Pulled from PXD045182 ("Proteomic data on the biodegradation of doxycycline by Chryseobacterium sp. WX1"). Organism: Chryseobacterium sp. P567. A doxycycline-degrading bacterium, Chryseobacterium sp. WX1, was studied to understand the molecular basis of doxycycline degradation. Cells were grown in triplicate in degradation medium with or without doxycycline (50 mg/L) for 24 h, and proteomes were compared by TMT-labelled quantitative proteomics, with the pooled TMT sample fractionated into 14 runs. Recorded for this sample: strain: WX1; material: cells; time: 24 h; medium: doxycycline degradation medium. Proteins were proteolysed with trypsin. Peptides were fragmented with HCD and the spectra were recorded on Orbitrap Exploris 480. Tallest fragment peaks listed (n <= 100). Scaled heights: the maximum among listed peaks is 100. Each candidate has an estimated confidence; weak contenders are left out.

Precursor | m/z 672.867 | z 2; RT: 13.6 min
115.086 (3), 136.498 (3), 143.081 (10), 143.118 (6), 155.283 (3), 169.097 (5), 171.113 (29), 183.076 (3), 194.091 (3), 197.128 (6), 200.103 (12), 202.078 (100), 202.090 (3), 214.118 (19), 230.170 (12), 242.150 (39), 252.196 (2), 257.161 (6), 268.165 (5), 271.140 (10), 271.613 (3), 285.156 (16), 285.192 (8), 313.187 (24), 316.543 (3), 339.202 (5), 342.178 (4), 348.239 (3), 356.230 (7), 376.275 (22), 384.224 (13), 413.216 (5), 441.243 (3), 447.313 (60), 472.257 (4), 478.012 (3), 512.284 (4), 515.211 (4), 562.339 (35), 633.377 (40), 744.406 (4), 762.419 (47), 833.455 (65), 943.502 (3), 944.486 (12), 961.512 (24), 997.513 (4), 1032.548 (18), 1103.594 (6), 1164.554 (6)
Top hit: VAAAAQAEADAK[TMT6plex] (0.99)
Theoretical neutral mass: 1343.7248 Da
Matched intensity: 76%
Protein: Small ribosomal subunit protein bS16 (rpsP, A0A1Z3W3Z2)
Neutral mass: 1343.719 Da
Peak identities: y6 833.46, y2 447.31, y5 762.42, y4 633.38, b3 242.15, y3 562.34, b2 171.11, b4 313.19, y7 961.51, y1 376.28, internal-AAA 214.12, y8 1032.55, internal-AAAA 285.16, b5 384.22, y7-NH3 944.49, internal-AQ 200.10, whole tag 230.17, internal-AAQ 271.14, internal-AA 143.08, a4 285.19, a5 356.23, y9 1103.59, a2 143.12, y5-H2O 744.41, b6 512.28, internal-AAAQ 342.18, y7-H2O++ 472.26, internal-AA-CO 115.09, y7-H2O 943.50